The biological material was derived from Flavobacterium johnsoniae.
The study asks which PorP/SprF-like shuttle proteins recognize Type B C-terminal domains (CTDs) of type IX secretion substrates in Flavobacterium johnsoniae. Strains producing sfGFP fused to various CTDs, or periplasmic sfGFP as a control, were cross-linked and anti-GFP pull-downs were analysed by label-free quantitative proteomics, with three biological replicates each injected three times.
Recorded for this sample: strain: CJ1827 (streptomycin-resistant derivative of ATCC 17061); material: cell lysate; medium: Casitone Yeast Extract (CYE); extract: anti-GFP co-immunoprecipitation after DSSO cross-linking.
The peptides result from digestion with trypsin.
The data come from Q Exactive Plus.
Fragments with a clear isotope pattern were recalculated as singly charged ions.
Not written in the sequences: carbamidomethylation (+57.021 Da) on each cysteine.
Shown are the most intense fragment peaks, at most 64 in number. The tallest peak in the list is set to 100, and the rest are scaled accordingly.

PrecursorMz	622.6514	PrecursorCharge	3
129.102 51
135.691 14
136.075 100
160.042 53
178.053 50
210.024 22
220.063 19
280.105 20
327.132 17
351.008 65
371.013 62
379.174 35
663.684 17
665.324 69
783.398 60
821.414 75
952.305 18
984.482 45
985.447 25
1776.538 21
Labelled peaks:
  129.102 y1-H2O
  136.075 immonium Y
  327.132 int PND
  665.324 y6
  783.398 b7
  821.414 y8
  984.482 y9
Putative peptide: IKTNPNDVYGVGNAFEK (prob. 90%)
Mods: none
Calculated monoisotopic mass: 1864.9319 Da
Matched intensity: 50%
Cleavages seen: 4 of 16
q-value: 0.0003
Observed mass: 1864.932 Da
Stretches of unproven order: I1-D7, G10-V11, G12-K17